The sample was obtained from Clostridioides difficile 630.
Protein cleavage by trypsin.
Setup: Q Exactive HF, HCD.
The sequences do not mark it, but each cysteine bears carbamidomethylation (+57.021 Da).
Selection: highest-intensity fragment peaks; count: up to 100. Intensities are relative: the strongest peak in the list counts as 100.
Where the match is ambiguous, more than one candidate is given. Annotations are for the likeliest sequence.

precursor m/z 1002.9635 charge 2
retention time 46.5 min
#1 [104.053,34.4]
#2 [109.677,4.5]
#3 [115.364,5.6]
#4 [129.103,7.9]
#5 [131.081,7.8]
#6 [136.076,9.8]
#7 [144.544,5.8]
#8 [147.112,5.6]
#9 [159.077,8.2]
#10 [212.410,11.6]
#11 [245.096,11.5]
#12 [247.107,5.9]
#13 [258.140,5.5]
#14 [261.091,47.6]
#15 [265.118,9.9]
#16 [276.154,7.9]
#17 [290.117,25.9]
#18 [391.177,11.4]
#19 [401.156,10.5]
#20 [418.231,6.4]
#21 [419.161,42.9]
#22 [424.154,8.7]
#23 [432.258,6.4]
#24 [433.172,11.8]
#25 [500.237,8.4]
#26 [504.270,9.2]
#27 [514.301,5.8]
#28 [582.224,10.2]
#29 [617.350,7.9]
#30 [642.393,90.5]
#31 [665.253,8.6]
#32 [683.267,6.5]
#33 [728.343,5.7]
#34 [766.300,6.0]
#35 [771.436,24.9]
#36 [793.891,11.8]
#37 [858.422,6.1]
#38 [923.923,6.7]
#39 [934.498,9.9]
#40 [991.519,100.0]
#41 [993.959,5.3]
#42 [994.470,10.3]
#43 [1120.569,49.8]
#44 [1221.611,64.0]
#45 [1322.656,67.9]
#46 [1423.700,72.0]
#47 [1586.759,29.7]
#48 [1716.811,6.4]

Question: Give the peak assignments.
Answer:
imm. M: 104.053
y1-H2O: 129.103
a2: 131.081
imm. Y: 136.076
y1: 147.112
b2: 159.077
int YT-H2O: 247.107
y2-H2O: 258.140
int MQ(deam): 261.091
int YT: 265.118
y2: 276.154
b3: 290.117
b4-H2O: 401.156
b4: 419.161
int MQ(deam)Y: 424.154
y3: 432.258
b5: 582.224
y5: 642.393
b6-H2O: 665.253
b6: 683.267
b7-H2O: 766.300
y6: 771.436
y13++: 793.891
y14++: 858.422
y15++: 923.923
y7: 934.498
y8: 991.519
precursor-H2O++: 993.959
precursor-NH3++: 994.470
y9: 1120.569
y10: 1221.611
y11: 1322.656
y12: 1423.700
y13: 1586.759

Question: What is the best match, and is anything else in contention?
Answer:
- SAMQ(deam)YTTTEGYEPLREK - 99%

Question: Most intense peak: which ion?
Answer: It is y8 at m/z 991.519: the last 8 residues (GYEPLREK), charge 1+.

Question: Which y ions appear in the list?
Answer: y1, y2, y3, y5, y6, y7, y8, y9, y10, y11, y12, y13, y14 and y15.

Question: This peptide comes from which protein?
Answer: Aminotransferase (CD630_36640, Q181R8), residues 61 to 77.